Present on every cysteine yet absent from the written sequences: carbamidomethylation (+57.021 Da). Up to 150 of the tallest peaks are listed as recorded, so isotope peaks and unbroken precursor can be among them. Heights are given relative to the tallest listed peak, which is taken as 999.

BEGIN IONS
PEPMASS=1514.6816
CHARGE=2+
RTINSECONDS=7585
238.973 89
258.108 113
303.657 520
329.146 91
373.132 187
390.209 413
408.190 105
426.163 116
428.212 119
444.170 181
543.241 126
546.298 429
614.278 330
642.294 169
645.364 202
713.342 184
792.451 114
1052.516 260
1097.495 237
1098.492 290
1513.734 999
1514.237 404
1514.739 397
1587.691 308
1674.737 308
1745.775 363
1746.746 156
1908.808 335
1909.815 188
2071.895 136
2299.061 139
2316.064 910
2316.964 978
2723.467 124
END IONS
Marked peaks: 390.209 (y4), 546.298 (y6 +GV), 645.364 (y7 +V), 1052.516 (y10 +EMF), 1587.691 (y15), 1674.737 (y16 +S), 1745.775 (y17 +A), 2071.895 (y19 +YY), 428.212 (b5), 614.278 (b7 +AD), 713.342 (b8 +V), 258.108 (internal-AGE), 329.146 (internal-AGEA), 373.132 (internal-GEAD), 408.190 (internal-PFY), 642.294 (internal-PFYYA)
Interpretation: AVAGEADVPFYYASGSEFDEMFVGVGASR
Posterior probability: 0.90
Not ruled out: nothing close
Mods: none | Backbone bonds with an ion: 11 of 28 | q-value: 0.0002 | Observed mass: 3027.349 Da | Stretches of unproven order: A1-E5, A6-D7, P9-F10, G15-D19, E20-F22, G24-V25, G26-R29

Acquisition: Species in the dataset: Caenorhabditis elegans and Homo sapiens. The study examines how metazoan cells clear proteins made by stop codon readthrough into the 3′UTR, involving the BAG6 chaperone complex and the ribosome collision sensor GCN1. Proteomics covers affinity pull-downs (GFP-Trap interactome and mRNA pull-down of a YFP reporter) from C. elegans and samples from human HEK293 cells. Protein cleavage by trypsin. MS instrument: Q Exactive HF | fragmentation: HCD.